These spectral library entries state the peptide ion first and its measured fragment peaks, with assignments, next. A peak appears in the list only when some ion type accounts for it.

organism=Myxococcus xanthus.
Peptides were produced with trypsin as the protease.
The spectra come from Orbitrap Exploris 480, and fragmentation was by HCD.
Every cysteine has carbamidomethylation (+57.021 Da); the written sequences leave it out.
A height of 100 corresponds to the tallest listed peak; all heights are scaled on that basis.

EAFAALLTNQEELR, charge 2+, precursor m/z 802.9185
288.204 [11] y2
290.151 [13] int. AFA
330.147 [15] b3-18
348.156 [21] b3
401.181 [20] b4-18
417.248 [6] y3
419.196 [11] b4
462.233 [7] a5
472.221 [17] b5-18
490.229 [19] b5
546.292 [8] y4
575.320 [7] a6
603.315 [13] b6
771.376 [6] y6-17
788.391 [28] y6
794.408 [7] precursor-17(2+)
889.436 [100] y7
1002.522 [81] y8
1097.587 [6] y9-18
1115.606 [63] y9
1169.627 [5] y10-17
1186.642 [44] y10
1257.668 [25] y11
Est. probability: 0.99

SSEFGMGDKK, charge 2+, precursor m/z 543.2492
275.208 [43] y2
286.101 [53] b3-18
304.116 [28] b3
391.698 [19] y7(2+)
499.741 [25] y9(2+)
635.320 [74] y6
782.386 [100] y7
893.431 [21] y8-18
911.422 [45] y8
Est. probability: 0.99

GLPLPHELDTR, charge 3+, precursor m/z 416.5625
276.167 [86] y2
359.861 [29] y9(3+)
385.694 [35] y6(2+)
391.195 [8] y3
434.219 [100] y7(2+)
504.277 [12] y4
592.272 [24] int. PHELD
633.320 [33] y5
867.431 [46] y7
Est. probability: 0.99

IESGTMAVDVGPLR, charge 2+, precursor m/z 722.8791
330.167 [13] b3
442.281 [31] y4
656.374 [46] y6
755.440 [44] y7
826.478 [64] y8
957.519 [46] y9
1058.563 [19] y10
1115.599 [25] y11
1202.621 [100] y12
Est. probability: 0.99